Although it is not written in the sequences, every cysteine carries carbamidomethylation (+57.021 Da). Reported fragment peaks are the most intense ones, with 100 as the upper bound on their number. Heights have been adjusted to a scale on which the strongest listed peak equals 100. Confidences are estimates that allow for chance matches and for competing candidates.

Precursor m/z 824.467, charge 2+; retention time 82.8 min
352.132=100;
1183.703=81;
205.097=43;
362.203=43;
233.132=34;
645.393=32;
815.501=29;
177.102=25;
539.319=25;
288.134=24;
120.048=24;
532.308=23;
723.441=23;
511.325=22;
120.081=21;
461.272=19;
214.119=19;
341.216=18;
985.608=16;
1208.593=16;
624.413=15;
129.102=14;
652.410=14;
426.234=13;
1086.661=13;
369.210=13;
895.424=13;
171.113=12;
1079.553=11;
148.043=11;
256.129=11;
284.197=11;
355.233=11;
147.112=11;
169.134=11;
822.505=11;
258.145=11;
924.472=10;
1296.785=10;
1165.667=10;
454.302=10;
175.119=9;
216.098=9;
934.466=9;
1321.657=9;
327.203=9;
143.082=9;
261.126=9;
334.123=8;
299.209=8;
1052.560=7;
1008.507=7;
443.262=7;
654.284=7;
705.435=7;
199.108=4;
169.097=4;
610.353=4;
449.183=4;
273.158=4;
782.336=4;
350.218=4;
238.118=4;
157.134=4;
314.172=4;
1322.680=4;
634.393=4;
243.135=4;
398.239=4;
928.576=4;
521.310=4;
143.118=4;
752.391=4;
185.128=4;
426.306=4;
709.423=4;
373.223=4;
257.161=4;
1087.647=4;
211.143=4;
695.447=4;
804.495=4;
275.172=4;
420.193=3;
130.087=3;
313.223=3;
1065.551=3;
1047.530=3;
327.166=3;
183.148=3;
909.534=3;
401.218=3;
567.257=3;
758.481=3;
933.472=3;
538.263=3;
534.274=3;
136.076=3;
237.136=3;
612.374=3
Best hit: GFM(ox)LPTGLGILAVSQK, probability 0.90
Modifications: oxidation on M3 | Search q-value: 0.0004
Fragment annotation:
m/z 120.081: Imm-F
m/z 129.102: y1-H2O
m/z 130.087: y1-NH3
m/z 143.118: GL-CO internal
m/z 147.112: y1
m/z 157.134: LA-CO internal
m/z 171.113: GL internal
m/z 177.102: a2
m/z 183.148: LP-CO internal
m/z 185.128: LA internal
m/z 199.108: PT internal
m/z 205.097: b2
m/z 211.143: LP internal
m/z 216.098: SQ internal
m/z 233.132: M(ox)L-CO internal
m/z 238.118: PTG-H2O internal
m/z 256.129: PTG internal
m/z 257.161: y2-H2O
m/z 258.145: y2-NH3
m/z 261.126: M(ox)L internal
m/z 275.172: y2
m/z 284.197: LGI internal
m/z 288.134: b3-CH4SO
m/z 334.123: b3-H2O
m/z 341.216: GLGI internal
m/z 352.132: b3
m/z 355.233: GILA internal
m/z 362.203: y3
m/z 401.218: b4-CH4SO
m/z 426.234: PTGLG internal
m/z 443.262: y4-H2O
m/z 461.272: y4
m/z 532.308: y5
m/z 539.319: PTGLGI internal
m/z 645.393: y6
m/z 758.481: y7
m/z 815.501: y8
m/z 928.576: y9
m/z 985.608: y10
m/z 1086.661: y11
m/z 1183.703: y12
m/z 1296.785: y13

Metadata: Species of origin: Hyphomicrobium sp. MC8b. Enzyme: trypsin. The measurements were made on Q Exactive HF.